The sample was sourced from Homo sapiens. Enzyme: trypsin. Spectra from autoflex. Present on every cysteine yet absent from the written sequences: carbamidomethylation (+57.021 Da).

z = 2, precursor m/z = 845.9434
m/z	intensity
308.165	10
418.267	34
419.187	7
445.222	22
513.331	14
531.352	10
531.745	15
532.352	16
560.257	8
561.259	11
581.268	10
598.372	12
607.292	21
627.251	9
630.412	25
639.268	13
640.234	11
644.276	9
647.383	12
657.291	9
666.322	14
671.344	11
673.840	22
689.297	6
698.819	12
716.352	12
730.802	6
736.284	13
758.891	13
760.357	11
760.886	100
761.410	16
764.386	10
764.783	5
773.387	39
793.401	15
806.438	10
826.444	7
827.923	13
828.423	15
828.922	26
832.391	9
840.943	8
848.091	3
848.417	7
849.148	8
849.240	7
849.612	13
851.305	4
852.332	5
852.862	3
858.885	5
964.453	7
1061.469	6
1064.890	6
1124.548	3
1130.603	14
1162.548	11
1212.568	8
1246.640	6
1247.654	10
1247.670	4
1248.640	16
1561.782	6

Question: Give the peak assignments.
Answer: 418.267 y4 | 445.222 b4 | 513.331 y5-H2O | 531.352 y5 | 560.257 b5 | 630.412 y6 | 689.297 b6 | 716.352 b13²⁺ | 760.886 y13²⁺ | 764.386 b14-NH3²⁺ | 1061.469 b9 | 1246.640 y11

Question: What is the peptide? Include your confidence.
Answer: AVHHDEEKDVITGLK
Posterior probability: 99%

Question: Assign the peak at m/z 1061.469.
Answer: The identity of the m/z 1061.469 peak is b9: the first 9 residues (AVHHDEEKD), charge 1+.